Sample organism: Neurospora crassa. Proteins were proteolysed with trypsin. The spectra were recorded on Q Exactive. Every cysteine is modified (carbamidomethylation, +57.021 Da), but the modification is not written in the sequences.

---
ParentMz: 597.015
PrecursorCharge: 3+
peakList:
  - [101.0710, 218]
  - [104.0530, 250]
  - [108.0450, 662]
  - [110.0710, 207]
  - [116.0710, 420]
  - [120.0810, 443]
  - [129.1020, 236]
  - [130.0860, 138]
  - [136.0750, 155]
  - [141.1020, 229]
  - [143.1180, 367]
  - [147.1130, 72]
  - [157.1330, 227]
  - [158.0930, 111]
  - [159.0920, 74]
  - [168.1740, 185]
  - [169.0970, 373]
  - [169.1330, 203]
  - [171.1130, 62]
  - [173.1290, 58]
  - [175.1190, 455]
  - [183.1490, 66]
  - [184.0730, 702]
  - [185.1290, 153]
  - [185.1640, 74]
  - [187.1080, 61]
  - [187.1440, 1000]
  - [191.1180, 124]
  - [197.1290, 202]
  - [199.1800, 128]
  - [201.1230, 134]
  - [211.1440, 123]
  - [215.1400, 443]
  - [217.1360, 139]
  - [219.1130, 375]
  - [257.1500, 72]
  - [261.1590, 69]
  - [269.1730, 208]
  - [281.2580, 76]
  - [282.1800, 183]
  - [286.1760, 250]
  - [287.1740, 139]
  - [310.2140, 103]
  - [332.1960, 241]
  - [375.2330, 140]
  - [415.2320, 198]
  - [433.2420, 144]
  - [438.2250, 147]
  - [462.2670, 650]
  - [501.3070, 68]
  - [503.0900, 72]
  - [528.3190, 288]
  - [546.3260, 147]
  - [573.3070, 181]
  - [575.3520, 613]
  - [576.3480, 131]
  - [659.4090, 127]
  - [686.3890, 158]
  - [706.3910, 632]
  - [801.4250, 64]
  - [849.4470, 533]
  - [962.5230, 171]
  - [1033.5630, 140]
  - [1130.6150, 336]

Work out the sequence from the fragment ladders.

For the precursor at m/z 597.015 in charge state 3+, the neutral mass is 1788.023 Da.

y ladder as read from the C-terminus, with water plus a proton (19.018) as the base:
y1 175.1190: +156.1012 = R
y3 375.2330: +200.1140 = a gap (could be L/I + S, or T + V, in either order)
y4 462.2670: +87.0340 = S
y5 575.3520: +113.0850 = L/I
y6 706.3910: +131.0390 = M
y7 849.4470: +143.0560 = E(+14.02)
y8 962.5230: +113.0760 = L/I
y9 1033.5630: +71.0400 = A
y10 1130.6150: +97.0520 = P
What is left from the last y ion to MH+: 658.42 = a gap that this step does not resolve

b series, read from the N-terminus, starting from a proton (1.007):
b2 215.1400: +214.1327 = a gap (could be L/I + T, in either order)
b3 286.1760: +71.0360 = A
b4 433.2420: +147.0660 = F
b5 546.3260: +113.0840 = L/I
b6 659.4090: +113.0830 = L/I

Reading, N- to C-terminus: [214.1327 Da]AFLLPALE[+14.0157]MLS[200.1140 Da]R (unresolved stretches are given as masses). Each L may be isoleucine.

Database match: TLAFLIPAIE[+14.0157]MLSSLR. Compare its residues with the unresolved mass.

214.1327: TL, 214.132 by calculation
200.1140: SL, 200.116 by calculation
Total: 1788.022 Da calculated, 1788.023 Da from the precursor.

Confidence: probable
Interpreted peaks:
ion	m/z
y1	175.1190
y3	375.2330
y4	462.2670
y5	575.3520
y6	706.3910
y7	849.4470
y8	962.5230
y9	1033.5630
y10	1130.6150
b2	215.1400
b3	286.1760
b4	433.2420
b5	546.3260
b6	659.4090
y1-17	158.0930
b2-18	197.1290
b4-18	415.2320
b5-18	528.3190
a2	187.1440
internal PA-28	141.1020
internal LA-28	157.1330
internal PA	169.0970
internal LS-28	173.1290
internal IP-28	183.1490
internal LA	185.1290
internal AF-28	191.1180
internal LS	201.1230
internal IP	211.1440
internal AF	219.1130
internal IE[+14.0157]	257.1500
internal FL	261.1590
internal IPA	282.1800
internal LAF	332.1960
immonium M	104.0530
immonium F	120.0810